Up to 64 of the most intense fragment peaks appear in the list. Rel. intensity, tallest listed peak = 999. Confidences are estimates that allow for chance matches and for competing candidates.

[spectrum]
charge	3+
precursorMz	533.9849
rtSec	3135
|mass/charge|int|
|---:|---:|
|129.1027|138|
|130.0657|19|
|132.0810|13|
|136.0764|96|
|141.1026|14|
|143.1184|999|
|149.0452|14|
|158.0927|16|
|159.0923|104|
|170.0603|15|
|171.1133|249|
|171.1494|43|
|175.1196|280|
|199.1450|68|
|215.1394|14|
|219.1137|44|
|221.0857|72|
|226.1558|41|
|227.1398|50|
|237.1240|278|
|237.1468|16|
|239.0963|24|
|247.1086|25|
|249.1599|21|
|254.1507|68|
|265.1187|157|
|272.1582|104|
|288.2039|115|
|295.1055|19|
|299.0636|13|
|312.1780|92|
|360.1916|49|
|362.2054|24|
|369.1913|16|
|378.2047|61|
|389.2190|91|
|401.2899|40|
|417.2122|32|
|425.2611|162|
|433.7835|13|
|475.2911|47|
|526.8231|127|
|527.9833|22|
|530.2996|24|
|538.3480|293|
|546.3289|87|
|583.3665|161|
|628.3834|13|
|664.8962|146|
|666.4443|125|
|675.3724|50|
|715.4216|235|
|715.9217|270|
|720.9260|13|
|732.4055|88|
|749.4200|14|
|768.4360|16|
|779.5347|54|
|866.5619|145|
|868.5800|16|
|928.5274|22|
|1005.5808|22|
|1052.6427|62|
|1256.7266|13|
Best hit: GLTYLWSLKILHR (99%)
Modifications: none | Theoretical neutral mass: 1598.9297 Da | Matched intensity: 77% | Bonds covered: 11 of 12 | Taxon: Homo sapiens | Precursor neutral mass: 1598.933 Da | Residues the ladder does not order: G1-L2
Assigned peaks: a2 143.1184, y4 538.3480, y1 175.1196, int. TY-CO 237.1240, y11²⁺ M+1 715.9217, b2 171.1133, y11²⁺ 715.4216, y3 425.2611, y9²⁺ 583.3665, int. TY 265.1187, y10²⁺ 664.8962, y7 866.5619, y8²⁺ 526.8231, y5 666.4443, imm(W) 159.0923, b3 272.1582, imm(Y) 136.0764, y2 312.1780, b3-H2O 254.1507, y8 1052.6427, int. LTY 378.2047, y6 779.5347, int. LTY-H2O 360.1916, b4-H2O 417.2122, int. TY-H2O 247.1086, b5-H2O 530.2996, p-H2O³⁺ 527.9833, y1-NH3 158.0927, int. LT 215.1394, y7²⁺ 433.7835

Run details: The sample material stems from Homo sapiens. Digestion of the proteins employed trypsin. The technique used to fragment the peptides was HCD.